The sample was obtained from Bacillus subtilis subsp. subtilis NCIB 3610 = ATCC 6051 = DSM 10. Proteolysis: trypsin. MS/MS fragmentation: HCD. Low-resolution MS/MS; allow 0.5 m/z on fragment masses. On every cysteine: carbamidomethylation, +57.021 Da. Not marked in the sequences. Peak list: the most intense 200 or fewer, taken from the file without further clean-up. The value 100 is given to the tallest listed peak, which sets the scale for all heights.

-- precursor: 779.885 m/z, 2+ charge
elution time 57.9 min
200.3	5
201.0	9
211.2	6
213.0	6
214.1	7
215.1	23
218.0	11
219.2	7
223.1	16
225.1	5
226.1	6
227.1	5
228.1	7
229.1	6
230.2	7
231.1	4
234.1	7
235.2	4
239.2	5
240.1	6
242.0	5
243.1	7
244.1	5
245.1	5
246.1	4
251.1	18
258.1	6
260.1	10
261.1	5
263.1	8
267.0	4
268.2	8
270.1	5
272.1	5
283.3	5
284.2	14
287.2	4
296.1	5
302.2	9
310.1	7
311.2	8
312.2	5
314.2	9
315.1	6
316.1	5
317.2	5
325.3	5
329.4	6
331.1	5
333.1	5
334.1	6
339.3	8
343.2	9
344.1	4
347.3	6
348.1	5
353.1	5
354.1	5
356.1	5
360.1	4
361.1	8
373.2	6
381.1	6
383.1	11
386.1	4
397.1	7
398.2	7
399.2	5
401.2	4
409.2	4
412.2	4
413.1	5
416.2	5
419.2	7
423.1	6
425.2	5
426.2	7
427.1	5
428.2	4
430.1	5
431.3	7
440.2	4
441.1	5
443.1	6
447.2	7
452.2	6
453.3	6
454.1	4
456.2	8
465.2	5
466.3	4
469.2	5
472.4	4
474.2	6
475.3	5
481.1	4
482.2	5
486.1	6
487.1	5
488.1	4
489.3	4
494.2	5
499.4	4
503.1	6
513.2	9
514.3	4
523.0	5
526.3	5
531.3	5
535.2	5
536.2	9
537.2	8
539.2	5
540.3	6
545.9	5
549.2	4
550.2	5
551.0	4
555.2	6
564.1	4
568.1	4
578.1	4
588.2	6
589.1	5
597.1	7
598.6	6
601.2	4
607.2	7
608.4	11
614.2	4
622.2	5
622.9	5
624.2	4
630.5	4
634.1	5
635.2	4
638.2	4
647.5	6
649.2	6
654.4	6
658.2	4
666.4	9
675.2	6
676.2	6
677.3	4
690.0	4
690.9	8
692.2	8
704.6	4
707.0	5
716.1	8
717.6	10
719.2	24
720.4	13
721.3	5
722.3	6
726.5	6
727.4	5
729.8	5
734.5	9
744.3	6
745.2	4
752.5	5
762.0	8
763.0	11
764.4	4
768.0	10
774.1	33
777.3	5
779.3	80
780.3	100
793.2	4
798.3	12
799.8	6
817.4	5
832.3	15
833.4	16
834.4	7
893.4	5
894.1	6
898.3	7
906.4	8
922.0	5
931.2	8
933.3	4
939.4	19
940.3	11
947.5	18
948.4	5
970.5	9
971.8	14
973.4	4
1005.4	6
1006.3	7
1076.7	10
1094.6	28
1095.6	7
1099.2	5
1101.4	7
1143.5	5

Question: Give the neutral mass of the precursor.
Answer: The neutral mass is 1557.755 Da, from (m/z − 1.00728) × 2.

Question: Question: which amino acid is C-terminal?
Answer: R (arginine).

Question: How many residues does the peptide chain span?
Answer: The peptide has 13 residues.

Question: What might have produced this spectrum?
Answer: TLSYFDIMNLADR
How sure: 0.99

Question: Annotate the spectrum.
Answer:
m/z 215.1: b2
m/z 284.2: b3-H2O
m/z 302.2: b3
m/z 361.1: y3
m/z 465.2: b4
m/z 474.2: y4
m/z 588.2: y5
m/z 719.2: y6
m/z 720.4: y6 isotope
m/z 832.3: y7
m/z 947.5: y8
m/z 948.4: y8 isotope
m/z 1094.6: y9
m/z 1095.6: y9 isotope

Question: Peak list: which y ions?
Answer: y3, y4, y5, y6, y7, y8 and y9.

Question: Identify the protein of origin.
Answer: Cephalosporin-C deacetylase (cah, P94388), residues 244 to 256.

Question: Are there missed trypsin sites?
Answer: None present.

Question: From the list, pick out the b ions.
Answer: b2, b3 and b4.